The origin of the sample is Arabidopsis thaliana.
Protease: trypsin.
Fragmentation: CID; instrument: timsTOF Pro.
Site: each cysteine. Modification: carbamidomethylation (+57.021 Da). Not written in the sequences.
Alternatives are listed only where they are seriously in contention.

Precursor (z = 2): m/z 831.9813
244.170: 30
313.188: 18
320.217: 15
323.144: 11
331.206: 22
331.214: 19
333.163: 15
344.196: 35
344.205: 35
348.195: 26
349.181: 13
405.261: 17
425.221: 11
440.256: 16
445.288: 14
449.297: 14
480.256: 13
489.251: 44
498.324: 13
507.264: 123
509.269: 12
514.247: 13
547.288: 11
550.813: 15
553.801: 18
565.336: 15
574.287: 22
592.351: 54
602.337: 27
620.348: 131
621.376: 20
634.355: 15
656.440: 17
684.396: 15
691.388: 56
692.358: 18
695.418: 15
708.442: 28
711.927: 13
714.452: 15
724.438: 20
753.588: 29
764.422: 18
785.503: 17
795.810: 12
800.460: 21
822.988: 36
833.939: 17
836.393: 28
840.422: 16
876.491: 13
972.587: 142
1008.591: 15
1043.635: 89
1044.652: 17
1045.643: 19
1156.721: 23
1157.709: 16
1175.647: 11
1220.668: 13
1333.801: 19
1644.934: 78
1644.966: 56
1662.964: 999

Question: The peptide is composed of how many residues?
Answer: It contains 16 residues.

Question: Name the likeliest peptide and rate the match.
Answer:
  TGGKYLATSQVLLSPK, 99%

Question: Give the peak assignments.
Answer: 244.170 y2 +PK, 331.206 y3 +S, 656.440 y6 +VLL, 972.587 y9 +TSQ, 1043.635 y10 +A, 1156.721 y11 +L, 724.438 y13++ +KY, 344.196 b4, 507.264 b5 +Y, 620.348 b6 +L, 691.388 b7 +A, 553.801 b11++, 313.188 y3-H2O, 489.251 b5-H2O, 602.337 b6-H2O, 592.351 a6, 822.988 p-H2O++, 1662.964 p, 348.195 int. YLA

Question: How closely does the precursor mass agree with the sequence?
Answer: Calculated m/z 831.9749 implies an error of +7.7 ppm.

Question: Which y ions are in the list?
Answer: y2, y3, y6, y9, y10, y11 and y13.

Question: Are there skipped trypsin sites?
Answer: 1, C-terminal to K4.